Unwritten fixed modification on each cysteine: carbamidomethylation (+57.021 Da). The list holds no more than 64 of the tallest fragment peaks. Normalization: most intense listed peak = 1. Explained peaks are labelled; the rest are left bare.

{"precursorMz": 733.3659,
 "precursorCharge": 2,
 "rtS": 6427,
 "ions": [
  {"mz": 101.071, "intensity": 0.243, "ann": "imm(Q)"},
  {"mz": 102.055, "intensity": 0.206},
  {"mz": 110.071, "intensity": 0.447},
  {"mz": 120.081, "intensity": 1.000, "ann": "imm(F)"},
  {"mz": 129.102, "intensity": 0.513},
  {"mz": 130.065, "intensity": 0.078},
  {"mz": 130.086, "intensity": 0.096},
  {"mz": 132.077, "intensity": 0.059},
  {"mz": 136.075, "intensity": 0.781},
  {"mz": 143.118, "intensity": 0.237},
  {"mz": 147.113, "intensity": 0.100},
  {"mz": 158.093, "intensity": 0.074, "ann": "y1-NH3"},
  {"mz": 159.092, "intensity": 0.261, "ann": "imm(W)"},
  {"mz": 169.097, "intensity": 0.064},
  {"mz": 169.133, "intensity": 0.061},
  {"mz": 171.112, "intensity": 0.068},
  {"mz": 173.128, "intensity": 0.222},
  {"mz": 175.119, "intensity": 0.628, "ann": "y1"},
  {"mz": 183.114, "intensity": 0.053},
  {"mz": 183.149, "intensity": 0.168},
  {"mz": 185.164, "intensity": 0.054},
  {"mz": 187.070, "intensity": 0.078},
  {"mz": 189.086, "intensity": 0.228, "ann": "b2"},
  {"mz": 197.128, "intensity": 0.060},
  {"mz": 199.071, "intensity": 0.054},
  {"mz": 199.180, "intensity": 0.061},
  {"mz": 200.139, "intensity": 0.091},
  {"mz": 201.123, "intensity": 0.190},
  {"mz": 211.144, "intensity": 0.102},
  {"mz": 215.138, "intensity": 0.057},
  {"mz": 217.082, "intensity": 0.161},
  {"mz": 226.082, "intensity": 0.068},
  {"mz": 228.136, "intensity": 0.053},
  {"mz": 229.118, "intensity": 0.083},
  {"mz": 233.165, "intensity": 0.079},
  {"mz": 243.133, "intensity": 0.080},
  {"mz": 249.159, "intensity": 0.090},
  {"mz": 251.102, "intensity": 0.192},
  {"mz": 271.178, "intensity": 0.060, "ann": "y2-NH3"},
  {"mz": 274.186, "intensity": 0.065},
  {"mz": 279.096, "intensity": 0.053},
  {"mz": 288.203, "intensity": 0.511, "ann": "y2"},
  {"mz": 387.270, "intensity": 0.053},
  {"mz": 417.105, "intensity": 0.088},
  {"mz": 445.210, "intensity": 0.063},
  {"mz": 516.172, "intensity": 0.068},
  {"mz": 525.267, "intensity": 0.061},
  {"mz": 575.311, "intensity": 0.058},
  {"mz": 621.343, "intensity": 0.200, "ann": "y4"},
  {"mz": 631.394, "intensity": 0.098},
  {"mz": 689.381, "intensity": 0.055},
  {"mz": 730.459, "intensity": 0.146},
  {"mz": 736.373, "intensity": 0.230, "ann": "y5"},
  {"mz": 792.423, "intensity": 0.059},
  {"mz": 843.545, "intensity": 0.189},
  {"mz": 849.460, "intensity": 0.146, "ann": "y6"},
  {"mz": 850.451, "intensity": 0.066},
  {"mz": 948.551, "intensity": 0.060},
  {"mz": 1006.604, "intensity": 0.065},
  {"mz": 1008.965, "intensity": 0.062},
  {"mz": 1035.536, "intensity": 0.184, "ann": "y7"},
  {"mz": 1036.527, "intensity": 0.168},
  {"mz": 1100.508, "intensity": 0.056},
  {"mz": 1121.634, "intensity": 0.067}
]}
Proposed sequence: TSNQWLDFWLR
Assignment confidence: 99%
Modifications: none
Theoretical neutral mass: 1464.7150 Da
Matched intensity: 37%
Bonds covered: 7 of 10
Protein: DNA polymerase subunit gamma-2 (POLG2, Q9UHN1)
Protein's organism: Homo sapiens
Observed mass: 1464.717 Da
Residues the ladder does not order: T1-S2, N3-Q4, F8-W9

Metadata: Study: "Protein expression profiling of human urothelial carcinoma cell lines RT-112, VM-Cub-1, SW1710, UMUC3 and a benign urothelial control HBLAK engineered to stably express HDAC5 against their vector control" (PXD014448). The sample originates from Homo sapiens. The study examines how stable lentiviral overexpression of HDAC5 changes the proteome of four urothelial carcinoma cell lines (RT112, VM-Cub-1, SW1710, UM-UC-3), each compared with its vector-only control. A benign immortalized urothelial cell line (HBLAK) with vector only was included as a non-cancerous reference. Sample conditions: strain: HBLAK; material: cultured cells; genotype: empty vector control; health: benign urothelial; medium: CnT-Prime epithelial culture medium. Enzyme: trypsin. The peptide ions were fragmented by HCD; the mass spectrometer was Q Exactive.